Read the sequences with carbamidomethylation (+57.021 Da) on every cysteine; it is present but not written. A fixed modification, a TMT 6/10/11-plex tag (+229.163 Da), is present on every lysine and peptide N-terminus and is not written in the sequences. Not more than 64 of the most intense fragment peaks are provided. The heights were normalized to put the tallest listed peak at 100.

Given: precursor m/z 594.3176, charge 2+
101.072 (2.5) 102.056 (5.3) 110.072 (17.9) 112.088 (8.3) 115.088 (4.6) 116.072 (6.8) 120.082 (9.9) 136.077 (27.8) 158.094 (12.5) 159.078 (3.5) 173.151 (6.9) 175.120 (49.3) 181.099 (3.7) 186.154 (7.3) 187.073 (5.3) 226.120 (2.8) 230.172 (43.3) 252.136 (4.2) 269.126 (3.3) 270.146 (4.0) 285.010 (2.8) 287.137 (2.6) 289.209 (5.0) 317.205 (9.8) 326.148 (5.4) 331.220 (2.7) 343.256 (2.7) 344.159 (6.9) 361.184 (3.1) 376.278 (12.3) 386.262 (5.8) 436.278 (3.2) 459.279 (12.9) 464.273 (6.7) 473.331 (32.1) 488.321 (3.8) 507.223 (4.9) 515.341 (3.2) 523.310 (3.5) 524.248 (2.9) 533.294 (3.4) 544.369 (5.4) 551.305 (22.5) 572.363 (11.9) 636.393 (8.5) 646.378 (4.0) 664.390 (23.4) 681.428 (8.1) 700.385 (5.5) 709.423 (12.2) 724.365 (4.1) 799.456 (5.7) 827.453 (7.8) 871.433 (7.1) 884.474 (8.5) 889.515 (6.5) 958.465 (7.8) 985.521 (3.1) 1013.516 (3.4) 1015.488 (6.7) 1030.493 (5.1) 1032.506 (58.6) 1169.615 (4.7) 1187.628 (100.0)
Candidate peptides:
- SFSLYGER [99%]
Mods: only the fixed ones | Chemical formula: C51[13C]4H83N12[15N]O16 | Monoisotopic mass: 1186.6185 Da | Mass error: +1.8 ppm | Cleavages seen: 7 of 7 | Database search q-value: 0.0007 | Protein: Aminotransferase (tyrB1, Q0KCH9) | Protein positions: 249-256 | Taxon: Cupriavidus necator | Precursor neutral mass: 1186.621 Da | Residues the ladder does not order: none
Ions assigned: 102.056 is imm. E | 112.088 is imm. R-NH3 | 120.082 is imm. F | 136.077 is imm. Y | 158.094 is y1-NH3 | 175.120 is y1 | 230.172 is tag ion | 287.137 is y2-NH3 | 289.209 is a1 | 317.205 is b1 | 344.159 is y3-NH3 | 361.184 is y3 | 436.278 is a2 | 464.273 is b2 | 507.223 is y4-NH3 | 523.310 is a3 | 524.248 is y4 | 533.294 is b3-H2O | 551.305 is b3 | 636.393 is a4 | 646.378 is b4-H2O | 664.390 is b4 | 724.365 is y6 | 799.456 is a5 | 827.453 is b5 | 871.433 is y7 | 884.474 is b6 | 985.521 is a7 | 1013.516 is b7 | 1187.628 is precursor

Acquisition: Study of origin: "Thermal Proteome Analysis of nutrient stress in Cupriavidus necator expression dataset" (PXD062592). The sample comes from Cupriavidus necator H16. The sample: strain: H16; material: cells. Digested with trypsin. Mass spectrometer used: Q Exactive. These are deconvoluted peaks, so an ion of higher charge, the precursor included, can appear at its 1+ m/z.